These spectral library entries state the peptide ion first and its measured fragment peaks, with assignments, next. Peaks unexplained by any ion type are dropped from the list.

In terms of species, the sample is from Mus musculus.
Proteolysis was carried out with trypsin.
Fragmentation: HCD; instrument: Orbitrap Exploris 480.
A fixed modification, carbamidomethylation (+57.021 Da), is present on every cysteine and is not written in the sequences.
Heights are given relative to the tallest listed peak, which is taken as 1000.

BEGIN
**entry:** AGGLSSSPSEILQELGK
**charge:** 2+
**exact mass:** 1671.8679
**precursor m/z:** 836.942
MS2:
    mz[129.066] = 132 b2
    mz[129.102] = 472 y1-H2O
    mz[130.085] = 214 y1-NH3
    mz[147.112] = 243 y1
    mz[186.087] = 424 b3
    mz[204.134] = 249 y2
    mz[258.144] = 147 internal GLS
    mz[271.177] = 417 a4
    mz[299.172] = 201 b4
    mz[314.136] = 187 internal PSE
    mz[317.220] = 184 y3
    mz[358.211] = 163 a5
    mz[386.205] = 170 b5
    mz[427.221] = 166 internal PSEI
    mz[446.259] = 206 y4
    mz[540.303] = 118 internal PSEIL
    mz[557.304] = 266 y10^2
    mz[574.325] = 277 y5
    mz[687.406] = 376 y6
    mz[800.501] = 194 y7
    mz[828.429] = 191 precursor-NH3^2
    mz[1016.553] = 126 y9
    mz[1113.615] = 1000 y10
    mz[1200.656] = 296 y11
    mz[1287.674] = 297 y12
    mz[1374.709] = 393 y13
END
Probability: 0.99

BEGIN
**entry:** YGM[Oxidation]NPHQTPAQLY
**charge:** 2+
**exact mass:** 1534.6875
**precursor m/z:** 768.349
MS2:
    mz[110.071] = 240 imm. H
    mz[136.076] = 1000 imm. Y
    mz[141.102] = 144 internal PA-CO
    mz[169.097] = 246 internal PA
    mz[182.081] = 618 y1
    mz[221.091] = 129 b2
    mz[235.118] = 124 internal PH
    mz[295.165] = 587 y2
    mz[297.155] = 866 internal PAQ
    mz[368.123] = 167 b3
    mz[398.202] = 97 internal QTPA
    mz[405.213] = 168 y3-H2O
    mz[464.227] = 155 internal PHQT
    mz[473.191] = 177 b8^2
    mz[482.164] = 139 b4
    mz[557.242] = 311 b10^2
    mz[591.315] = 130 y5
    mz[612.267] = 110 b11-H2O^2
    mz[612.763] = 140 b11-NH3^2
    mz[621.270] = 292 b11^2
    mz[632.312] = 205 internal PHQTPA
    mz[716.277] = 176 b6
    mz[780.343] = 138 b7-CH4SO
    mz[844.341] = 381 b7
    mz[881.385] = 382 b8-CH4SO
    mz[927.370] = 240 b8-H2O
    mz[928.366] = 248 b8-NH3
    mz[945.388] = 905 b8
    mz[1049.472] = 215 b10-CH4SO
    mz[1113.479] = 636 b10
    mz[1177.542] = 236 b11-CH4SO
    mz[1241.536] = 375 b11
END
Probability: 0.99

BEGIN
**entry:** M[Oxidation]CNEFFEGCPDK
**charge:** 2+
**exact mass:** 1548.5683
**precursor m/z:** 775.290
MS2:
    mz[120.081] = 340 imm. F
    mz[129.102] = 510 y1-H2O
    mz[130.086] = 177 y1-NH3
    mz[133.043] = 225 imm. C(cam)
    mz[147.113] = 451 y1
    mz[262.141] = 196 y2
    mz[308.073] = 445 b2
    mz[341.183] = 140 y3-H2O
    mz[359.194] = 1000 y3
    mz[422.114] = 156 b3
    mz[519.222] = 178 y4
    mz[551.156] = 199 b4
    mz[576.238] = 490 y5
    mz[687.282] = 133 y6-H2O
    mz[698.240] = 110 b5
    mz[705.289] = 368 y6
    mz[852.351] = 559 y7
    mz[999.423] = 410 y8
    mz[1128.470] = 237 y9
    mz[1242.501] = 182 y10
END
Probability: 0.99

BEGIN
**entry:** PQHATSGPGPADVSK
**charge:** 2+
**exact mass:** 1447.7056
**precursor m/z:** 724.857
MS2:
    mz[110.071] = 1000 imm. H
    mz[129.102] = 281 y1-H2O
    mz[130.086] = 126 y1-NH3
    mz[147.113] = 280 y1
    mz[181.109] = 126 internal HA-CO
    mz[198.123] = 197 a2
    mz[209.103] = 489 internal HA
    mz[216.134] = 129 y2-H2O
    mz[226.118] = 514 b2
    mz[234.144] = 682 y2
    mz[266.124] = 85 internal QH
    mz[284.124] = 183 internal PAD
    mz[333.213] = 325 y3
    mz[363.177] = 469 b3
    mz[406.219] = 94 a4
    mz[417.197] = 73 b9^2
    mz[434.214] = 254 b4
    mz[438.198] = 263 internal PGPAD
    mz[448.244] = 201 y4
    mz[501.241] = 93 b11^2
    mz[517.253] = 100 b5-H2O
    mz[535.262] = 159 b5
    mz[549.751] = 85 b12-H2O^2
    mz[558.756] = 338 b12^2
    mz[603.298] = 295 y13-H2O^2
    mz[604.286] = 93 b6-H2O
    mz[612.303] = 829 y13^2
    mz[616.329] = 280 y6
    mz[622.294] = 139 b6
    mz[661.302] = 90 b7-H2O
    mz[667.326] = 156 y14-H2O^2
    mz[667.825] = 193 y14-NH3^2
    mz[673.351] = 137 y7
    mz[679.315] = 230 b7
    mz[715.852] = 151 precursor-H2O^2
    mz[770.403] = 576 y8
    mz[827.425] = 549 y9
    mz[833.389] = 223 b9
    mz[914.455] = 533 y10
    mz[997.501] = 103 y11-H2O
    mz[1001.473] = 97 b11
    mz[1015.504] = 917 y11
    mz[1068.532] = 109 y12-H2O
    mz[1086.542] = 819 y12
    mz[1116.506] = 278 b12
    mz[1205.591] = 92 y13-H2O
    mz[1215.577] = 129 b13
    mz[1223.601] = 562 y13
END
Probability: 0.99